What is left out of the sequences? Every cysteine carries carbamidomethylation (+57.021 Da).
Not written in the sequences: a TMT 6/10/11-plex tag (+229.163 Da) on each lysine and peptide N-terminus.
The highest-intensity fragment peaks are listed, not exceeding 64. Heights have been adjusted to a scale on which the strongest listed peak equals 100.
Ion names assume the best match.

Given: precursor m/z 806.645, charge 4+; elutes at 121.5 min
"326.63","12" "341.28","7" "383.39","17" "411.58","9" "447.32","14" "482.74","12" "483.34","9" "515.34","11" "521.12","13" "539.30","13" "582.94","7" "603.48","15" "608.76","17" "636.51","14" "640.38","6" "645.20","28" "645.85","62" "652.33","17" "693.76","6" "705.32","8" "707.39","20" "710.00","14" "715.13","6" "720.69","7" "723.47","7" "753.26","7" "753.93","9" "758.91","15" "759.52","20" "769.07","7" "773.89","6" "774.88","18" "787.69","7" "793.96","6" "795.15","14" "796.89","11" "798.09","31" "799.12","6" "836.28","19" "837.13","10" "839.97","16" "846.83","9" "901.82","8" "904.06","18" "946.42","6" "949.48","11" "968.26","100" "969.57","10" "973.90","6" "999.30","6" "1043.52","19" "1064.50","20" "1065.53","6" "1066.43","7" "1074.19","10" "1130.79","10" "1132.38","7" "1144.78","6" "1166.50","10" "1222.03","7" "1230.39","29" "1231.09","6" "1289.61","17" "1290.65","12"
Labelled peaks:
m/z 521.12: y3
m/z 707.39: y4
m/z 836.28: y5
m/z 949.48: y6
m/z 1064.50: y7
m/z 1289.61: y9
m/z 795.15: y12²⁺
m/z 1074.19: y16²⁺
m/z 1130.79: y17²⁺
m/z 1166.50: y18²⁺
m/z 1230.39: y20²⁺
m/z 515.34: b3
m/z 652.33: b4
m/z 326.63: b4²⁺
m/z 383.39: b5²⁺
m/z 447.32: b7²⁺
m/z 482.74: b8²⁺
m/z 539.30: b9²⁺
m/z 846.83: b14²⁺
m/z 968.26: b16²⁺
m/z 645.85: b16³⁺
m/z 796.89: b20³⁺
m/z 839.97: b21³⁺
m/z 946.42: b8-H2O
m/z 904.06: b15²⁺ or y22³⁺
m/z 837.13: y5 13C
m/z 1065.53: y7 13C
m/z 1290.65: y9 13C
Peptide call: TLAHLGAAIEEHYGNQPQDIEWCWR (prob. 0.99)
Formula: C141[13C]4H212N39[15N]O42S | Monoisotopic mass: 3222.5508 Da | Explained intensity: 58% | Bonds covered: 14 of 24 | Protein match: Phosphoenolpyruvate synthase (PAPYR_1266, A0ABQ8UWG6) | Species: Paratrimastix pyriformis | Observed mass: 3222.551 Da | Stretches of unproven order: T1-A3, G6-A7, E10-Y13, N15-Q16, P17-Q18, C23-R25

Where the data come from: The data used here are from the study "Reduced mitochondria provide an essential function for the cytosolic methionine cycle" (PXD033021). Source organism: Paratrimastix pyriformis. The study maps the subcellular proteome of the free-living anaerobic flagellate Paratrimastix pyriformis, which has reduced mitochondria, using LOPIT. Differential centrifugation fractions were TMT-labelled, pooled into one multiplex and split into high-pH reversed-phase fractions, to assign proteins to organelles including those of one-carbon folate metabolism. The sample: material: cells; tmt channels: differential centrifugation subcellular fractions (LOPIT). The peptides result from digestion with trypsin. Tandem mass spectra were obtained on Orbitrap Fusion by means of CID fragmentation. Low-resolution MS/MS; allow 0.5 m/z on fragment masses.